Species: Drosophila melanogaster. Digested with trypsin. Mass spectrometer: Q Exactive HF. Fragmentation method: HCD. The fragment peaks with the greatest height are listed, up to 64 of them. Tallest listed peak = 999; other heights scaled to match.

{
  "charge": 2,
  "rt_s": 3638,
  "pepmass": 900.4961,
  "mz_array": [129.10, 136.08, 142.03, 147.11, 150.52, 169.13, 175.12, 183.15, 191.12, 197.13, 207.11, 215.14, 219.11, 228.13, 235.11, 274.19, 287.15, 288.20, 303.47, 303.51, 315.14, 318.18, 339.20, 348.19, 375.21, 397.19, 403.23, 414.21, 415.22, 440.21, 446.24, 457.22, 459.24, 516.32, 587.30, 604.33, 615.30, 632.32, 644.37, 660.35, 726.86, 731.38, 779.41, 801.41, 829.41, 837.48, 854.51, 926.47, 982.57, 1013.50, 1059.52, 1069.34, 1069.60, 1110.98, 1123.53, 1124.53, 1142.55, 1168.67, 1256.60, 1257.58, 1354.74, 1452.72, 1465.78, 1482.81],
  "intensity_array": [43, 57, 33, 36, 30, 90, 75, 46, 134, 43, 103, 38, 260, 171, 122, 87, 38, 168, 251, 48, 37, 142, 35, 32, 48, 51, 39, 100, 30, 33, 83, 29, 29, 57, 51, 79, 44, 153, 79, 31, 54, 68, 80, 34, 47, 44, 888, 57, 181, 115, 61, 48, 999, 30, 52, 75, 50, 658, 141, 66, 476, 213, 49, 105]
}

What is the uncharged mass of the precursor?
The value is 1798.978 Da, the product of (m/z − 1.00728) and 2.

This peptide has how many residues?
Peptide length = 15 residues.

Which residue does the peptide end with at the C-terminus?
Arginine, symbol R.

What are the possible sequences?
AFVQWVSQPIQLEVR 99%

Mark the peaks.
1069.60 is y9, 854.51 is y7, 1168.67 is y10, 1354.74 is y11, 219.11 is b2, 982.57 is y8, 228.13 is int(VQ), 632.32 is b5, 318.18 is b3, 191.12 is a2, 1482.81 is y12, 414.21 is int(VQW), 274.19 is y2, 446.24 is b4, 644.37 is y5, 604.33 is a5, 175.12 is y1, 731.38 is b6, 516.32 is y4, 1465.78 is y12-NH3, 375.21 is int(FVQ), 837.48 is y7-NH3, 403.23 is y3, 287.15 is int(QW-CO), 315.14 is int(QW), 339.20 is int(QPI)
Another precursor seems to contribute: AYLPVNESFGFTADLR, charge 2, m/z 900.45; its peaks: 235.11 is b2, 288.20 is y2, 348.19 is b3, 779.41 is y7, 926.47 is y8, 1013.50 is y9, 1142.55 is y10, 1452.72 is y13